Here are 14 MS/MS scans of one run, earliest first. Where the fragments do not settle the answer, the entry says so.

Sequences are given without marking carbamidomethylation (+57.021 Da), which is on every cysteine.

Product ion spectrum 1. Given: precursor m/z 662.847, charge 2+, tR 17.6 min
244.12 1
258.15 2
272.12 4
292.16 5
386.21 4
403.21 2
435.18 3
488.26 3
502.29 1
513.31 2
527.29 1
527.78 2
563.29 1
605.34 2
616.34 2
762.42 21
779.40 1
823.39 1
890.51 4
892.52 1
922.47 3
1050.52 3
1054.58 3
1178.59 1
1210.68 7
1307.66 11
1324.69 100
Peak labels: 244.12 a3; 258.15 y2-17; 272.12 b3; 386.21 y3-17; 435.18 b4; 502.29 y4; 527.29 y8(2+); 563.29 b5; 605.34 y10(2+); 762.42 y6; 823.39 b7; 890.51 y7; 922.47 b8; 1050.52 b9; 1178.59 b10; 1324.69 precursor
Best match: DGVYKPYVQQK 0.99
Modified residues: none
Bonds covered: 8 of 10

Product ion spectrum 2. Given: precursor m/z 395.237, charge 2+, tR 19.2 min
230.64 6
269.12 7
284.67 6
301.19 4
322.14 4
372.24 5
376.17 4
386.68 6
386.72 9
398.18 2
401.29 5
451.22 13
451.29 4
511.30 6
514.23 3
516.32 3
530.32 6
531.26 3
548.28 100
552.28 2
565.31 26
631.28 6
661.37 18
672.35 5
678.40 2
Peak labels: 284.67 b5-18(2+); 386.72 precursor-17(2+); 531.26 y5-17; 548.28 y5; 661.37 y6
Best match: KIMVNGK 0.75; else another sequence or form 0.25

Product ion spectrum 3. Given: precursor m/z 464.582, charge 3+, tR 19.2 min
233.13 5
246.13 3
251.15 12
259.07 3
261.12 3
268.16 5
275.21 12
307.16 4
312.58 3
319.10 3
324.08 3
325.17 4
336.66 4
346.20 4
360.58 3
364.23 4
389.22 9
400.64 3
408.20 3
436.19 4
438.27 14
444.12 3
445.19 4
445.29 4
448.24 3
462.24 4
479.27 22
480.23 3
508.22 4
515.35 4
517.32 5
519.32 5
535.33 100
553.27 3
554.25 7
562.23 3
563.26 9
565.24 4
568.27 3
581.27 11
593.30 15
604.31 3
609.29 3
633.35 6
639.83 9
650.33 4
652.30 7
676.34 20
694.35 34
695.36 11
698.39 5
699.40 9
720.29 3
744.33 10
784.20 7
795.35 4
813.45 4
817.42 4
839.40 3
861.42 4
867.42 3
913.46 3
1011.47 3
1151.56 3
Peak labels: 233.13 YP-28 internal; 251.15 b2; 261.12 YP internal; 268.16 y4(2+); 275.21 y2; 364.23 b3; 389.22 PYK internal; 438.27 y3; 448.24 y7-18(2+); 479.27 b4; 535.33 y4; 593.30 b5; 639.83 y10(2+); 676.34 b6-18; 694.35 b6; 698.39 y5; 839.40 b7-18; 913.46 y7; 1011.47 y8-17
Best match: IHLDNTYPYKK 0.99
Modified residues: none
Bonds covered: 9 of 10

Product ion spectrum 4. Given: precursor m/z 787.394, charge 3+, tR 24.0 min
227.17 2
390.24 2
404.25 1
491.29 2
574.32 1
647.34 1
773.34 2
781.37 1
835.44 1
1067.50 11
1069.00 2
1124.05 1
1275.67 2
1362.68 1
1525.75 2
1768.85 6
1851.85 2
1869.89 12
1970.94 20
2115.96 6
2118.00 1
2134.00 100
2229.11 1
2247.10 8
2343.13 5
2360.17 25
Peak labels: 227.17 b2; 390.24 b3; 404.25 y4; 491.29 b4; 574.32 b5-18; 647.34 y6; 1067.50 y19(2+); 1124.05 y20(2+); 1275.67 y12; 1362.68 y13; 1525.75 y14; 1768.85 y16; 1851.85 y17-18; 1869.89 y17; 1970.94 y18; 2115.96 y19-18; 2134.00 y19; 2229.11 y20-18; 2247.10 y20; 2360.17 precursor
Best match: IIYTTNEYSSNKEAVQDGVTK 0.99
Modified residues: none
Bonds covered: 10 of 20

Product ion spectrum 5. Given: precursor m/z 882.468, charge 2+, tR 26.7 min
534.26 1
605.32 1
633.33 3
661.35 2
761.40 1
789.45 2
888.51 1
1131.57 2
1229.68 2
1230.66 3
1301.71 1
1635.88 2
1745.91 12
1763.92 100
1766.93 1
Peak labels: 534.26 b5; 633.33 b6; 661.35 y6; 761.40 b7; 789.45 y7; 888.51 y8; 1230.66 y11; 1301.71 y12; 1763.92 precursor
Best match: ELGYAVQDVKGEQLSK 0.90
Modified residues: none
Bonds covered: 7 of 15

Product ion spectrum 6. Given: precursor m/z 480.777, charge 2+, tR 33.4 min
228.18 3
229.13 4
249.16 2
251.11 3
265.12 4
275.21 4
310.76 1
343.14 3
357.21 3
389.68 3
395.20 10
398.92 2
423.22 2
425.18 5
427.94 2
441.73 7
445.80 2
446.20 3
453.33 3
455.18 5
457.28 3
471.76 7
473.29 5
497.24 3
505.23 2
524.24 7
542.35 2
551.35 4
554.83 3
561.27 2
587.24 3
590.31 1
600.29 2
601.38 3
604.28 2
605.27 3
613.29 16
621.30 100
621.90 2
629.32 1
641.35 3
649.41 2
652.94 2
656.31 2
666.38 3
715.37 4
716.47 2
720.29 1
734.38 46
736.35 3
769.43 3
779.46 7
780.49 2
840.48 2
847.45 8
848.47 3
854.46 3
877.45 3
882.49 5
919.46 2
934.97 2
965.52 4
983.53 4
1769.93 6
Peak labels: 395.20 y3; 524.24 y4; 621.30 y5; 734.38 y6
Best match: LIIPEYGR 0.99
Modified residues: none
Bonds covered: 4 of 7

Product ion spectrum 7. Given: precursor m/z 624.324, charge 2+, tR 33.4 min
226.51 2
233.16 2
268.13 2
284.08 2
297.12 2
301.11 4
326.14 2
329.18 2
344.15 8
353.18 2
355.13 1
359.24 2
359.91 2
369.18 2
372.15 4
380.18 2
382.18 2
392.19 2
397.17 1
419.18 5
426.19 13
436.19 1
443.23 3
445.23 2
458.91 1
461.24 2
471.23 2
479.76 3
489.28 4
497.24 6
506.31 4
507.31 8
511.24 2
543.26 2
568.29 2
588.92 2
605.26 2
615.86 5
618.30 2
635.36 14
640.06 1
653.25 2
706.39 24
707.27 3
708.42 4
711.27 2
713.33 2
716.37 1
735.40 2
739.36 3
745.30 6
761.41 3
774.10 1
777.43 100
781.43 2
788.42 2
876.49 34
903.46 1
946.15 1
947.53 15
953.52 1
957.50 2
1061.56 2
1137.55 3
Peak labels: 284.08 b3-17; 301.11 b3; 355.13 b4-17; 359.24 y3; 372.15 b4; 461.24 AEFI internal; 489.28 y4-17; 506.31 y4; 635.36 y5; 706.39 y6; 777.43 y7; 876.49 y8; 947.53 y9; 1061.56 y10
Best match: GENAVAAEFIAR 0.99
Modified residues: none
Bonds covered: 8 of 11

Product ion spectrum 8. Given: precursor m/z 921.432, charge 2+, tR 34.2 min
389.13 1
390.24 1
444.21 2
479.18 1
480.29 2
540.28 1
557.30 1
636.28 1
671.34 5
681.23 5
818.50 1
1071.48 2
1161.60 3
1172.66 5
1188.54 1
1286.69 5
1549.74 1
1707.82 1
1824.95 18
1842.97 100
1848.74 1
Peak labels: 479.18 b4; 480.29 y4; 681.23 b6; 1161.60 y11; 1549.74 y15
Best match: YEGESDPADEAVVYGIK 0.90
Modified residues: none
Bonds covered: 4 of 16
Likely interfering peptide: ESLNLNPEQTTLLDKK (2+), giving 444.21 b4; 557.30 b5; 671.34 b6; 818.50 y7; 1172.66 y10; 1286.69 y11

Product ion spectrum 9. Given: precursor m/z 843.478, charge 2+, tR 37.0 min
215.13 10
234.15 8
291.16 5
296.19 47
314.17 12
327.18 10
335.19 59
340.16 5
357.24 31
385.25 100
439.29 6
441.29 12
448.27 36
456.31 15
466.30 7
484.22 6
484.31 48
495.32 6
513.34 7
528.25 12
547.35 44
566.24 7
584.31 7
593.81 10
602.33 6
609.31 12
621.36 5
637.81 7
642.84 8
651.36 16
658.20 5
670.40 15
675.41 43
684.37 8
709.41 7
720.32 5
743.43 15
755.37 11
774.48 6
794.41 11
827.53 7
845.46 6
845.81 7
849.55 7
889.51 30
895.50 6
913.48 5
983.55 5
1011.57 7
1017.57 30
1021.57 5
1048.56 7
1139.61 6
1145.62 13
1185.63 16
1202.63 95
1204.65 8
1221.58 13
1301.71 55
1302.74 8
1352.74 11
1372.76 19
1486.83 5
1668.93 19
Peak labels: 234.15 y2; 296.19 b3-18; 335.19 y3; 385.25 b4; 448.27 y4; 466.30 b5-18; 484.31 b5; 547.35 y5; 642.84 y12-17(2+); 651.36 y12(2+); 675.41 y6; 743.43 y14(2+); 774.48 y7; 889.51 y8; 983.55 a10; 1011.57 b10; 1017.57 y9; 1139.61 b11; 1145.62 y10; 1185.63 y11-17; 1202.63 y11; 1301.71 y12; 1372.76 y13
Best match: VTLAVGQQDVQVITSK 0.99
Modified residues: none
Bonds covered: 13 of 15

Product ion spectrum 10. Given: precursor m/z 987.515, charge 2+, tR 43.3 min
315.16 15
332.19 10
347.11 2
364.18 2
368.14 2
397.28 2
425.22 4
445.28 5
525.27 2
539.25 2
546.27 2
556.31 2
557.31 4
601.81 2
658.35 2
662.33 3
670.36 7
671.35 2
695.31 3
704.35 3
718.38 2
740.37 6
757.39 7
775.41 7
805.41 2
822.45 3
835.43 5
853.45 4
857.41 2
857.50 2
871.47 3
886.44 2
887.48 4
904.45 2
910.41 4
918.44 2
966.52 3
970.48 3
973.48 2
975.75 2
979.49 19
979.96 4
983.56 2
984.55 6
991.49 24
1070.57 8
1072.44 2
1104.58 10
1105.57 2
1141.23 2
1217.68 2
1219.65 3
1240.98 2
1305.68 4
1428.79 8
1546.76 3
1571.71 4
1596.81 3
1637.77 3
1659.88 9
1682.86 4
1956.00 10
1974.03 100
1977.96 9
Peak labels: 315.16 b3; 332.19 y3; 347.11 EGC internal; 445.28 y4; 525.27 b5-17; 670.36 b6; 718.38 y6; 740.37 b7-17; 757.39 b7; 775.41 y7; 853.45 b8-17; 886.44 y8-18; 904.45 y8; 966.52 b9-17; 973.48 y9-18; 983.56 b9; 991.49 y9; 1070.57 b10; 1104.58 y10; 1217.68 y11; 1546.76 y14; 1659.88 y15; 1974.03 precursor
Best match: NSIINQSLISEGCIINAK 0.99
Modified residues: only the fixed ones
Bonds covered: 11 of 17

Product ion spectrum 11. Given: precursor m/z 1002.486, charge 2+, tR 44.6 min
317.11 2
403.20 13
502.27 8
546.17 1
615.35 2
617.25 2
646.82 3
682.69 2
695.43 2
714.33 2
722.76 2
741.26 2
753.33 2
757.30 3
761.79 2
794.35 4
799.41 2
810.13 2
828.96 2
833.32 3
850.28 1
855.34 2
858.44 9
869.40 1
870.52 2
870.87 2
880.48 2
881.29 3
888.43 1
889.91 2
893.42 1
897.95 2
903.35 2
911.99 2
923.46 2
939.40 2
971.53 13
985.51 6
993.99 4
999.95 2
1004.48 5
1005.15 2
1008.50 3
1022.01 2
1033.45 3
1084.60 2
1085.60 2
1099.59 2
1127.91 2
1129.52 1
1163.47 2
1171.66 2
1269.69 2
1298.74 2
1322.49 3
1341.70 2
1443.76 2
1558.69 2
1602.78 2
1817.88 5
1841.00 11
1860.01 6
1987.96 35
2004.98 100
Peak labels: 403.20 y3; 502.27 y4; 615.35 y5; 617.25 b6; 833.32 b8; 858.44 y7; 903.35 b9-17; 971.53 y8; 993.99 precursor-17(2+); 1033.45 b10; 1084.60 y9; 1085.60 y9 M+1; 1129.52 b11-17; 1171.66 y10; 1817.88 y16
Best match: SVNDSNDTSILNELVNNR 0.99
Modified residues: none
Bonds covered: 9 of 17

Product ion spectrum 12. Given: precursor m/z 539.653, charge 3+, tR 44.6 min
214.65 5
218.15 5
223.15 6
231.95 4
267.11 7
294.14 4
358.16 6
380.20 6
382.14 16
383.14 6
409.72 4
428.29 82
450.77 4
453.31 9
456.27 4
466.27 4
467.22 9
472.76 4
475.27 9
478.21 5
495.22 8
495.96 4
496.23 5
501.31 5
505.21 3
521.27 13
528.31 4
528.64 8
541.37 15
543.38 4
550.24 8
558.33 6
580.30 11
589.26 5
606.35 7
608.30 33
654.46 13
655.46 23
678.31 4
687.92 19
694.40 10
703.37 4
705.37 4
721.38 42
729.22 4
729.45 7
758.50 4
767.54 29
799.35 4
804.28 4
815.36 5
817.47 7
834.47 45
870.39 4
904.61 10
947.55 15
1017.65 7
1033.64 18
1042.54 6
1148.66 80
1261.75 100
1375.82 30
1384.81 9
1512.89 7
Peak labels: 214.65 y4(2+); 218.15 y2; 267.11 EH internal; 358.16 LDE internal; 382.14 DEH internal; 428.29 y4; 541.37 y5; 654.46 y6; 687.92 y12(2+); 767.54 y7; 904.61 y8; 1033.64 y9; 1148.66 y10; 1261.75 y11
Best match: NQILDEHILIPLAK 0.99
Modified residues: none
Bonds covered: 10 of 13

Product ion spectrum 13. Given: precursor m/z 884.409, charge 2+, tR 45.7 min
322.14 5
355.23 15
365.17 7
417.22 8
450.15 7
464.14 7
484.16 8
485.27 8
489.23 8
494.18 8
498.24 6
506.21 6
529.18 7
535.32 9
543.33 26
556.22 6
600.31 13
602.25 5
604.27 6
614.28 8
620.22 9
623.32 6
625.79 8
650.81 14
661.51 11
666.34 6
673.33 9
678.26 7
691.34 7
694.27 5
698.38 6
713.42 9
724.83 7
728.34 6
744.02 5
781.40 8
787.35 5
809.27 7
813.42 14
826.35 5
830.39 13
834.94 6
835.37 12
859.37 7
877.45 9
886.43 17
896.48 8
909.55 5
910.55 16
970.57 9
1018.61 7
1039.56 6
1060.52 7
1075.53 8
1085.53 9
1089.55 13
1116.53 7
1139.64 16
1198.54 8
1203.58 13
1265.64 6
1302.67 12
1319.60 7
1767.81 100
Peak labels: 535.32 y4; 698.38 y5; 724.83 y11(2+); 813.42 y6; 826.35 y13-17(2+); 1203.58 y9
Best match: VYGMNENFDYFQIK 0.90
Modified residues: none
Bonds covered: 5 of 13

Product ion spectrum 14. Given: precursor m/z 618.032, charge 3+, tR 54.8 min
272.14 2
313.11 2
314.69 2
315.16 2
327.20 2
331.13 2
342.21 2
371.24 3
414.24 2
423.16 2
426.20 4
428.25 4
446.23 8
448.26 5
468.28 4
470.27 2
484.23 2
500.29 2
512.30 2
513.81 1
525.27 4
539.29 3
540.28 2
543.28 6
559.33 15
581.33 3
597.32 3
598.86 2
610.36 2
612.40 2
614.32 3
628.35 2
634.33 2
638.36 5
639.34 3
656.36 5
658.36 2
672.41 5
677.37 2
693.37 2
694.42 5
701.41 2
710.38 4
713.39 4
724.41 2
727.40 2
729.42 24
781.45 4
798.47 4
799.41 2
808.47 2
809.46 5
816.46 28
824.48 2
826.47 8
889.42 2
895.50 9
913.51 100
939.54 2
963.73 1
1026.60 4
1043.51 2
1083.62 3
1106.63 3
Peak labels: 331.13 ENS internal; 342.21 b3; 446.23 y4; 448.26 y9-18(2+); 513.81 y10(2+); 525.27 b5-18; 543.28 b5; 559.33 y5; 598.86 y12(2+); 638.36 b6-18; 639.34 b6-17; 656.36 b6; 672.41 y6; 729.42 y7; 808.47 b8-18; 809.46 b8-17; 816.46 y8; 826.47 b8; 895.50 y9-18; 913.51 y9; 939.54 b9; 1026.60 y10; 1083.62 y11; 1106.63 b11-17
Best match: LVENSLLGLPSGLIEAAR 0.90
Modified residues: none
Bonds covered: 11 of 17

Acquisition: The sample comes from Flavobacterium johnsoniae. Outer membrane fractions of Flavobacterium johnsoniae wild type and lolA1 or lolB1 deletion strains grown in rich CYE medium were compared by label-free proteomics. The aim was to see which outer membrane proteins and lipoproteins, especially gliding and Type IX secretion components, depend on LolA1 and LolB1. The proteins underwent trypsin digestion. The mass spectrometer was timsTOF Pro.